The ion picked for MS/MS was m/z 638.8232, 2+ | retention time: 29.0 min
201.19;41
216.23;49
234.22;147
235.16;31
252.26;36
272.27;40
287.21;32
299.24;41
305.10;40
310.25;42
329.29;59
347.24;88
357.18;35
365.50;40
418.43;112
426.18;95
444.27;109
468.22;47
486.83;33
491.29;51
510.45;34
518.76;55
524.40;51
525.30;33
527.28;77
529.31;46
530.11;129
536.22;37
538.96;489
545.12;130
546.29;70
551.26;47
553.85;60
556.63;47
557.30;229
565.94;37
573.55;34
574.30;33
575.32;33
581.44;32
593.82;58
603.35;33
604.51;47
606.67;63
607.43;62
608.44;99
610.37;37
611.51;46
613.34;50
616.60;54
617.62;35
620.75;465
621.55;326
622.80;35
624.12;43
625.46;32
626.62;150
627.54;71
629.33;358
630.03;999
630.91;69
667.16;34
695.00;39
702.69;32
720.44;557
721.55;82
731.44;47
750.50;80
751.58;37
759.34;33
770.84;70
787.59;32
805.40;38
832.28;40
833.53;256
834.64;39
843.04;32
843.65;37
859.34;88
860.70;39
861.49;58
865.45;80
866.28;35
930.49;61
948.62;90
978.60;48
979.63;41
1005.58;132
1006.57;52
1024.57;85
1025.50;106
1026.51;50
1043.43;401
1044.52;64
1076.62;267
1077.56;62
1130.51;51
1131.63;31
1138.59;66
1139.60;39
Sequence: AEAGDLSSQAISK (confident, 99%)
Modifications: none
Elemental formula: C52H89N15O22
Explained intensity: 51%
Stretches of unproven order: A1-E2
Matched peaks: 630.03 precursor-H2O(2+) | 720.44 y7 | 538.96 y11(2+) | 1043.43 b11 | 1076.62 y11 | 833.53 y8 | 557.30 b6 | 234.22 y2 | 1005.58 y10 | 418.43 y4 | 444.27 b5 | 1025.50 b11-H2O | 426.18 b5-H2O | 948.62 y9 | 347.24 y3 | 859.34 b9 | 721.55 y7 isotope | 1044.52 b11 isotope | 1077.56 y11 isotope | 930.49 b10 | 1006.57 y10 isotope | 1130.51 b12 | 216.23 y2-H2O | 731.44 b8 | 201.19 b2 | 272.27 b3 | 834.64 y8 isotope | 1131.63 b12 isotope

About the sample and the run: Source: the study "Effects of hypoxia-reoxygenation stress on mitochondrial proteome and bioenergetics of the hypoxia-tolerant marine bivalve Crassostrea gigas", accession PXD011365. Sample species: Magallana gigas. Sample details: material: gill mitochondria. Cleaved with trypsin. The fragments were produced by CID. Fragments were measured at unit resolution, so match them within 0.5 m/z.